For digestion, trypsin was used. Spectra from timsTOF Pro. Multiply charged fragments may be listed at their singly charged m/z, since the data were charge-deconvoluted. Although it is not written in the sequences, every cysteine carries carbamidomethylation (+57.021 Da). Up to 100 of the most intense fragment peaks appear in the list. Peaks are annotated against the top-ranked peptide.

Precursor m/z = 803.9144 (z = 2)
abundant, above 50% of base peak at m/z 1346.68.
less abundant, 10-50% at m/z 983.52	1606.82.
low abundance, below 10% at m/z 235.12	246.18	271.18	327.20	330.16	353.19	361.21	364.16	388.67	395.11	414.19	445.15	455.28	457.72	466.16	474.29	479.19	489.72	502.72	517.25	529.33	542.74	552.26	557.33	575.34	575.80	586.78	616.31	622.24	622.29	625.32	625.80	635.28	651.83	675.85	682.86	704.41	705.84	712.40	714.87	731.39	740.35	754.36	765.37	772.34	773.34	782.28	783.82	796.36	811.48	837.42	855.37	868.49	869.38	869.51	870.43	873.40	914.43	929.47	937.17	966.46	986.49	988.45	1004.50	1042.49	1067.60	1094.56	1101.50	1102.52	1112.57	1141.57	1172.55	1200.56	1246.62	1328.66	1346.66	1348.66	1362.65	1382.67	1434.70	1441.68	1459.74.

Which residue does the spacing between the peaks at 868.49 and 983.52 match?
The spacing of 115.03 matches asparagine (N) with deamidation, whose residue mass is 115.03.

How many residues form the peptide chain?
It has 14 residues.

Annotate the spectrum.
[(246.18, "y_2"), (361.21, "y_3"), (474.29, "y_4"), (575.34, "y_5"), (712.40, "y_6"), (811.48, "y_7"), (868.49, "y_8"), (983.52, "y_9"), (1112.57, "y_10"), (625.32, "y_11++"), (1346.68, "y_12"), (1459.74, "y_13"), (796.36, "b_7"), (1246.62, "b_11"), (557.33, "y_5-H2O"), (1094.56, "y_10-H2O"), (616.31, "y_11-H2O++"), (1328.66, "y_12-H2O"), (1606.82, "precursor"), (364.16, "PHE internal"), (479.19, "PHEN[Deamidated] internal"), (635.28, "PHEN[Deamidated]GV internal")]

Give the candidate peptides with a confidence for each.
FIPHEN[Deamidated]GVHTIDVK
ID confidence: confident